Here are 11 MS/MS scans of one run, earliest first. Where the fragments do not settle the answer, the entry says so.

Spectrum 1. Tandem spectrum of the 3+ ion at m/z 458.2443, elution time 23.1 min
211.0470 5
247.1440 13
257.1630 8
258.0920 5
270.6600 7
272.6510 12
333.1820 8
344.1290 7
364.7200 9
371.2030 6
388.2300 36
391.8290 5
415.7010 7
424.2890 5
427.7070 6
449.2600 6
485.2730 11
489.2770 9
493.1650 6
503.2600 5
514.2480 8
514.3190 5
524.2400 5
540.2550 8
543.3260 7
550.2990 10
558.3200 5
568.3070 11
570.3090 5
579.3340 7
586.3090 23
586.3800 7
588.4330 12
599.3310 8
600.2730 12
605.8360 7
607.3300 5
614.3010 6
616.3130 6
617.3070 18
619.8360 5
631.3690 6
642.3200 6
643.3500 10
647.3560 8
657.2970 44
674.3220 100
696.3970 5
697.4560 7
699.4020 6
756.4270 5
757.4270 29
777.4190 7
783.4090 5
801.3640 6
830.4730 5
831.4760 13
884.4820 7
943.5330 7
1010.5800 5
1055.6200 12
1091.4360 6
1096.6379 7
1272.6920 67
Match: KQLDTLGNDK[Formyl]GR
Posterior probability: 0.90
Theoretical neutral mass: 1371.7106 Da
Annotated peaks:
y3 388.23
y4 503.26
y5 617.31
y6 674.32
b2 257.16
b4 485.27
b5 586.31
b6 699.40
b7 756.43
y3-NH3 371.20
y5-NH3 600.27
y6-NH3 657.30
y11-NH3 2+ 614.30
b5-H2O 568.31

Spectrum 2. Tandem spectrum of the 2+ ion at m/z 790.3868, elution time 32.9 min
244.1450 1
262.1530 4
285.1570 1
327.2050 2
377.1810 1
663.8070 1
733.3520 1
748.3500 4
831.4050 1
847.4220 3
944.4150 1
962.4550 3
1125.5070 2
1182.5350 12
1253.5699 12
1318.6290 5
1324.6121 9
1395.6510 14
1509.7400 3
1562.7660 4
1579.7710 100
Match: ALAAAGYDVEKNN[Deamidated]SR
Posterior probability: 0.95
Theoretical neutral mass: 1578.7638 Da
Annotated peaks:
y2 262.15
y3 377.18
y6 748.35
y7 847.42
y8 962.46
y9 1125.51
y10 1182.54
y11 1253.57
y12 1324.61
y13 1395.65
b4 327.21
b8 733.35
b13 1318.63
y2-H2O 244.15
precursor 1579.77

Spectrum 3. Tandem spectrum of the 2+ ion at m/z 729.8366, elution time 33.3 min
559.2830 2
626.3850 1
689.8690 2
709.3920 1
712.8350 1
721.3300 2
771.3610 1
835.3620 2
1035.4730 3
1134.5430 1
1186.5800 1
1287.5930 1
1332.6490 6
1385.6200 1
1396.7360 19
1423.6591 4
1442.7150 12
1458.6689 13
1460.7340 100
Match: GNFHAVYRDDLK, carrying an aluminium ion in place of three protons (+23.958 Da) at an undetermined site
Posterior probability: 0.40
Alternatives: none of these (0.60)
Annotated peaks:
y10 1287.59
b7-H2O 771.36
precursor-NH3 2+ 721.33
precursor 1458.67

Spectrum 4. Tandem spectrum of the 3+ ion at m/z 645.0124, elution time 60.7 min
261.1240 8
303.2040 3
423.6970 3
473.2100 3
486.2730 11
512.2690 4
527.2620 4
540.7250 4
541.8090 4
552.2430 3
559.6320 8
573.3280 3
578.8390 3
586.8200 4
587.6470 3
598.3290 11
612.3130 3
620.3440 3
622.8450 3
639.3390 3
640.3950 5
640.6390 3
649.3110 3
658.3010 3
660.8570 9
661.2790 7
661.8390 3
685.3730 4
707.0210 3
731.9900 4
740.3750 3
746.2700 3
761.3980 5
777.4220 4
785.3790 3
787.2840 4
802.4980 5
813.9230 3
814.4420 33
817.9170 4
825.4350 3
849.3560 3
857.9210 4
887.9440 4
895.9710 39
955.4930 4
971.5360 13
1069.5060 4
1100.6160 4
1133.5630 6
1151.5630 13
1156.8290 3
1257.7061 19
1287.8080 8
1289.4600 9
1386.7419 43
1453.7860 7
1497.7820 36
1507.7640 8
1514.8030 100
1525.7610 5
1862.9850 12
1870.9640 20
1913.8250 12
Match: AAYLQETGKPLDETLK[Formyl]K
Posterior probability: 0.80
Alternatives: AAYLQETGKPLDETLKK[Formyl] (0.10)
Annotated peaks (first sequence):
y2 303.20
y6 761.40
y8 971.54
y8 2+ 486.27
y10 2+ 578.84
y11 1257.71
y12 1386.74
y13 1514.80
y14 2+ 814.44
y15 2+ 895.97
b11 2+ 586.82
y9-NH3 2+ 541.81
y11-H2O 2+ 620.34
y12-NH3 2+ 685.37
y13-NH3 1497.78
precursor-NH3 3+ 639.34

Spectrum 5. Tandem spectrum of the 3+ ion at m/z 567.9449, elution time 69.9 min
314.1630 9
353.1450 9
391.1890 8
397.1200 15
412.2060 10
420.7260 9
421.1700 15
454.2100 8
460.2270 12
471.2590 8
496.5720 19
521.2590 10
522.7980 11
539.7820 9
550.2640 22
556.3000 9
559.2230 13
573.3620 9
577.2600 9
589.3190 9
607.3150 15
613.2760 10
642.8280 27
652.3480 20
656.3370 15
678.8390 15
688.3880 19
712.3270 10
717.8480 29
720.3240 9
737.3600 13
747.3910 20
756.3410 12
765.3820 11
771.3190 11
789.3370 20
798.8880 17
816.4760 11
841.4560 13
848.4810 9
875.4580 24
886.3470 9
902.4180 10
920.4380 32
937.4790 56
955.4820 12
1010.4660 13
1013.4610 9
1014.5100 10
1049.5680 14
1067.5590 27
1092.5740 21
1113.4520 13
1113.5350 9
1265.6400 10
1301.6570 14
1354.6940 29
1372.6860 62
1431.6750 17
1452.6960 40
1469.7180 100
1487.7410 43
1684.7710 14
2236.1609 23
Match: no peptide assigned

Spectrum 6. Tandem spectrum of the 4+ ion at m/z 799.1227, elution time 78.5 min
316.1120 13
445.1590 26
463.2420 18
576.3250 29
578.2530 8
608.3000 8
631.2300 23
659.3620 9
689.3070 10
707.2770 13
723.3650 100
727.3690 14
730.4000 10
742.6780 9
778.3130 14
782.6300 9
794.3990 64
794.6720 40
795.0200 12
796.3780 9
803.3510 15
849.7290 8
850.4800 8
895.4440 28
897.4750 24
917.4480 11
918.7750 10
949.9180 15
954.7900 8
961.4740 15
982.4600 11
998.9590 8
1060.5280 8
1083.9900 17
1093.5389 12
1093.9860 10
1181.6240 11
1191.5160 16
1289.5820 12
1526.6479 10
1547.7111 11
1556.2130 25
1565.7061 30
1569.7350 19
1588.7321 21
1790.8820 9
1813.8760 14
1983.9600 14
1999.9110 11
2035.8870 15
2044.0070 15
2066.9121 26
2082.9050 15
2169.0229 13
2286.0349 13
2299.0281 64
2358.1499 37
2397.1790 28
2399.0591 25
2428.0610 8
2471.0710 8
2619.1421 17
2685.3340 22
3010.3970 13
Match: DAEEWFHT[Dehydrated]KSAELNKEVSTNTAM[Oxidation]IQTSK
Posterior probability: 0.10
Alternatives: DAEEWFHTKS[Dehydrated]AELNKEVSTNTAM[Oxidation]IQTSK (0.10); DAEEWFHTKSAELNKE[Dehydrated]VSTNTAM[Oxidation]IQTSK (0.10); DAEEWFHTKSAE[Dehydrated]LNKEVSTNTAM[Oxidation]IQTSK (0.10); none of these (0.60)
Annotated peaks (first sequence):
y4 463.24
y5 576.33
y6 723.37
y7 794.40
y8 895.44
b3 316.11
b4 445.16
b5 631.23
b6 778.31
b13 1526.65
b17 2+ 998.96
b20 2299.03
b22 2471.07
y6-CH4SO 659.36
y7-CH4SO 730.40
y18-NH3 2+ 982.46
y24-CH4SO 2685.33
b18-NH3 2066.91
b19-H2O 2+ 1083.99

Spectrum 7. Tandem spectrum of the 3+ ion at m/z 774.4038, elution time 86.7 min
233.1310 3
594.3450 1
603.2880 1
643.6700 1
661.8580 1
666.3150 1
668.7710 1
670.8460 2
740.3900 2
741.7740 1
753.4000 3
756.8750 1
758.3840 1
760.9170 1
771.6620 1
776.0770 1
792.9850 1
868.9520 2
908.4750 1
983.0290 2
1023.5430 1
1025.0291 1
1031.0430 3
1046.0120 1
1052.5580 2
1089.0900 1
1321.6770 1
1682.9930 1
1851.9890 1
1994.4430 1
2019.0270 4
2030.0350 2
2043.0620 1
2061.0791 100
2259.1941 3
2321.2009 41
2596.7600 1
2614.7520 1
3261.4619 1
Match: M[Oxidation]IPGGLSEAKPATPEIQEIVD[Dehydrated]K
Posterior probability: 0.15
Alternatives: M[Oxidation]IPGGLSEAKPATPE[Dehydrated]IQEIVDK (0.10); M[Oxidation]IPGGLSEAKPATPEIQE[Dehydrated]IVDK (0.10); none of these (0.65)
Annotated peaks (first sequence):
y9 1052.56
y14 2+ 760.92
y20 2061.08
y20 2+ 1031.04
b17 2+ 868.95
y20-H2O 2043.06
a2 233.13
precursor 2321.20

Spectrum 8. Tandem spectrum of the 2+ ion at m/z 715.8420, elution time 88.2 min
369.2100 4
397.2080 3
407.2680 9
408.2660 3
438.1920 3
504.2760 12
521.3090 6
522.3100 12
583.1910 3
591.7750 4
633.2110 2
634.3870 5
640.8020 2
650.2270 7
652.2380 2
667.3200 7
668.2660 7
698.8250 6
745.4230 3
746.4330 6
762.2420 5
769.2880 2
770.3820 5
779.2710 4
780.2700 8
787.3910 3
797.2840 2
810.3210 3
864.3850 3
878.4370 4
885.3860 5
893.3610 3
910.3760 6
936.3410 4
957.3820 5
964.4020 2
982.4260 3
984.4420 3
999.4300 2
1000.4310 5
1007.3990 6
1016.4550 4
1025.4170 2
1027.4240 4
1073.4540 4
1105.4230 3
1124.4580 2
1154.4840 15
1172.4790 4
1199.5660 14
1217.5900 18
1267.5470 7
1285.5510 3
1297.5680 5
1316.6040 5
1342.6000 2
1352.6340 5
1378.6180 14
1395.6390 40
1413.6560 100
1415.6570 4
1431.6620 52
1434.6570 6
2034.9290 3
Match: VDSLNDEINFLK plus an aluminium ion in place of three protons (+23.958 Da), site not determined
Posterior probability: 0.40
Alternatives: none of these (0.60)
Annotated peaks:
y3 407.27
y4 521.31
y5 634.39
y6 787.39
y8 1016.46
b7 797.28
b8 910.38
y4-NH3 504.28
y7-NH3 885.39
y8-NH3 999.43
y10-NH3 1199.57
b4-H2O 397.21
b7-H2O 779.27
b7-NH3 780.27
b8-NH3 893.36
b9-NH3 1007.40
b11-NH3 1267.55
a7 769.29

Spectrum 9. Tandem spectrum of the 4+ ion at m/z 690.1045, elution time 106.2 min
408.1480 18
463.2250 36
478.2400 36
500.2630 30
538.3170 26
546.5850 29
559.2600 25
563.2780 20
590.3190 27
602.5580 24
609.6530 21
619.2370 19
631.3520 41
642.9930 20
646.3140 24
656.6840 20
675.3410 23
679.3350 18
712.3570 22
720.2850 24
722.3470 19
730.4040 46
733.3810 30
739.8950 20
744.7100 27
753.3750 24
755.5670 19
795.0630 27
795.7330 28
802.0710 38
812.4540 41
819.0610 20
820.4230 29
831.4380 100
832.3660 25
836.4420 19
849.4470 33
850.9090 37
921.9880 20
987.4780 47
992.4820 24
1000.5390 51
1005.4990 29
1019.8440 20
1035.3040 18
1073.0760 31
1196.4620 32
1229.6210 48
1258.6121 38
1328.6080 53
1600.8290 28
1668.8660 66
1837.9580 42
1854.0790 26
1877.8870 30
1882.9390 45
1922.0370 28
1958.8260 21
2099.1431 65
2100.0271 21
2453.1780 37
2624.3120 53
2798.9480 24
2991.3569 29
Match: no peptide assigned

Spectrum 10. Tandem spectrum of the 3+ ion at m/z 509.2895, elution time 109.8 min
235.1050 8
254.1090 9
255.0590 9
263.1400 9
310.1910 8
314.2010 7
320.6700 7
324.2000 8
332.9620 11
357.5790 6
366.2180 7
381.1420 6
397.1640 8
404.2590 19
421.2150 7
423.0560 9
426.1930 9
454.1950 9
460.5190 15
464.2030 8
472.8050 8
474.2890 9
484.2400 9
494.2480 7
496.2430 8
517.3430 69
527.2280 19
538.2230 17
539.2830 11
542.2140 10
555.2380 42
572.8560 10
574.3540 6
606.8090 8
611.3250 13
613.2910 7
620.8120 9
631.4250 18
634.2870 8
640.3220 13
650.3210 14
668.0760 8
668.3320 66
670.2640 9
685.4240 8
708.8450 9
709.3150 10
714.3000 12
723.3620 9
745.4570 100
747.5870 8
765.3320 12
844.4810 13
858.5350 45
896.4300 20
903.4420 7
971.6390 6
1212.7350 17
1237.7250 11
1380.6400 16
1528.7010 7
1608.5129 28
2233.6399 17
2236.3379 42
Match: GVD[Dehydrated]EATIIDILTKR
Posterior probability: 0.55
Alternatives: GVDE[Dehydrated]ATIIDILTKR (0.15); GVDEAT[Dehydrated]IIDILTKR (0.15); none of these (0.15)
Annotated peaks (first sequence):
y3 404.26
y4 517.34
y6 745.46
y7 858.54
y8 971.64
b3 254.11
b5 454.20
b6 555.24
b7 668.33
b9 896.43
b7-H2O 650.32
a5 426.19
a7 640.32

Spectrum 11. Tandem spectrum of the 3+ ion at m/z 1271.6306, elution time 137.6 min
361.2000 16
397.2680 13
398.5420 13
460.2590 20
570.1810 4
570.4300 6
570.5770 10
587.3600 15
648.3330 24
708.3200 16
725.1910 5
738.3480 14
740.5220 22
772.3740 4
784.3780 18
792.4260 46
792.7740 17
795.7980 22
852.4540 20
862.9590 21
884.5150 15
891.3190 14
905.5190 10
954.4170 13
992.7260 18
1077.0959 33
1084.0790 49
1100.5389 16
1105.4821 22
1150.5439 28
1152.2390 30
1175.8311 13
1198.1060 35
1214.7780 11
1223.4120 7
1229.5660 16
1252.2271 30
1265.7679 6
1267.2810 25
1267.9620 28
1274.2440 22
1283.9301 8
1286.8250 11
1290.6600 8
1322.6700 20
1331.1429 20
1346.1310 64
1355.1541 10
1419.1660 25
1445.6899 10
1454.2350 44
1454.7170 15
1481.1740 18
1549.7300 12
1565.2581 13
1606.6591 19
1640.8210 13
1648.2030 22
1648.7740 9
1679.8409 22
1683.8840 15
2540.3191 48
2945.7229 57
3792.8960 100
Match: M[Oxidation]LVVLLQAN[Deamidated]RDPDAGIDEAQVEQDAQALFQAGELK
Posterior probability: 0.20
Alternatives: M[Oxidation]LVVLLQANRDPDAGIDEAQ[Deamidated]VEQDAQALFQAGELK (0.10); MLVVLLQAN[Deamidated]RDP[Oxidation]DAGIDEAQVEQDAQALFQAGELK (0.10); M[Oxidation]LVVLLQANRDPDAGIDEAQVEQ[Deamidated]DAQALFQAGELK (0.05); none of these (0.55)
Annotated peaks (first sequence):
y7 792.43
y8 905.52
y12 1290.66
b8 884.52
b22 2+ 1198.11
b25 2+ 1355.15
b26 2+ 1419.17
b27 2+ 1454.72
b25-H2O 2+ 1346.13
b27-H2O 2+ 1445.69

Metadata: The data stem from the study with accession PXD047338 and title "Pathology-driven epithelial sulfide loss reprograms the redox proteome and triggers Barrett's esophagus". The sample was prepared from Homo sapiens. Recorded for this sample: material: esophageal biopsy. Protease: trypsin. Measurements were performed with timsTOF Pro 2 as the instrument.